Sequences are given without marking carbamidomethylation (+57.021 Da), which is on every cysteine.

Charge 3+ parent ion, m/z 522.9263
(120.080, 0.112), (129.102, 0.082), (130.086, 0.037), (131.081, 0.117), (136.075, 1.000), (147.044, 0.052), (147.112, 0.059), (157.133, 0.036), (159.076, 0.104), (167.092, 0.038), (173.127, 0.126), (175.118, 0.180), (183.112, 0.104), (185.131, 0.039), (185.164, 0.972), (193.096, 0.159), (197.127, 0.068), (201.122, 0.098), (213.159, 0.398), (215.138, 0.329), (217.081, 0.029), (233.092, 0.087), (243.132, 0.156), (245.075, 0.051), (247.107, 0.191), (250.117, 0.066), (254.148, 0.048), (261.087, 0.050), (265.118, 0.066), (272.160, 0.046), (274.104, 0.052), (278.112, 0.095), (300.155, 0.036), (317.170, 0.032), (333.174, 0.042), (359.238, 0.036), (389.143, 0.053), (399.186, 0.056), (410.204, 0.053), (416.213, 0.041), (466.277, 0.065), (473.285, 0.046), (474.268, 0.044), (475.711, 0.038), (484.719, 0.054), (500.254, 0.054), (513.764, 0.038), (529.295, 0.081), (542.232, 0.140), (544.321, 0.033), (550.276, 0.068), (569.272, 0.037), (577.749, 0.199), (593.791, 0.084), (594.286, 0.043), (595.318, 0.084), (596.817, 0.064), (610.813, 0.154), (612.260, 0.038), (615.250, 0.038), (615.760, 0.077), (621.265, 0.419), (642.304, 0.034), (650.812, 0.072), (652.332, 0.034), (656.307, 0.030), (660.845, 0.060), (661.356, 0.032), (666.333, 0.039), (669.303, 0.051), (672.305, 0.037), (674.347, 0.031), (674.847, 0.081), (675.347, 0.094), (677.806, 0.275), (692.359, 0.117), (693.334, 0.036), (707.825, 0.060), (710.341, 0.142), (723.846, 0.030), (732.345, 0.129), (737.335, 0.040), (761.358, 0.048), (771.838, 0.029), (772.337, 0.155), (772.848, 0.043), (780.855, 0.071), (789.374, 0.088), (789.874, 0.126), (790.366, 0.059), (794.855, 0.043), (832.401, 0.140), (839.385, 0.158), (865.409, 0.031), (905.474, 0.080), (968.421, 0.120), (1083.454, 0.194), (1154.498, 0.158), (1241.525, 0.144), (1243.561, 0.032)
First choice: LVLSADEEDEYKR
Chance of being right: 99%
Modified residues: none; Monoisotopic mass: 1565.7573 Da; Intensity explained: 53%; Cleavages seen: 10 of 12
Peak annotations:
* 136.075 = Y immonium
* 185.164 = a2
* 621.265 = y10 2+
* 213.159 = b2
* 677.806 = y11 2+
* 577.749 = y9 2+
* 1083.454 = y8
* 175.118 = y1
* 839.385 = y6
* 1154.498 = y9
* 1241.525 = y10
* 710.341 = y5
* 542.232 = y8 2+
* 173.127 = internal LS-CO
* 968.421 = y7
* 131.081 = internal SA-CO
* 159.076 = internal SA
* 183.112 = internal LS-H2O
* 201.122 = internal LS
* 595.318 = y4
* 466.277 = y3
* 484.719 = y7 2+
* 274.104 = internal SAD
* 245.075 = internal DE
* 254.148 = internal LSA-H2O
* 272.160 = internal LSA
* 475.711 = y7-H2O 2+
* 612.260 = y10-H2O 2+
* 217.081 = internal DE-CO

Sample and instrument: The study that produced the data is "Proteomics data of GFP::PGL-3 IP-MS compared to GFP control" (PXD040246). Species of origin: Caenorhabditis elegans. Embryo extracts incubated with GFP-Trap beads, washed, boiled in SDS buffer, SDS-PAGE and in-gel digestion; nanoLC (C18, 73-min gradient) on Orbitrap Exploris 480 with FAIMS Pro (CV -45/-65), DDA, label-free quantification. Conditions of this sample: material: embryos; treatment: heat stress (26 °C); extract: GFP-Trap immunoprecipitation. Enzyme used for proteolysis: trypsin. Spectra were recorded on Orbitrap Exploris 480 using HCD fragmentation.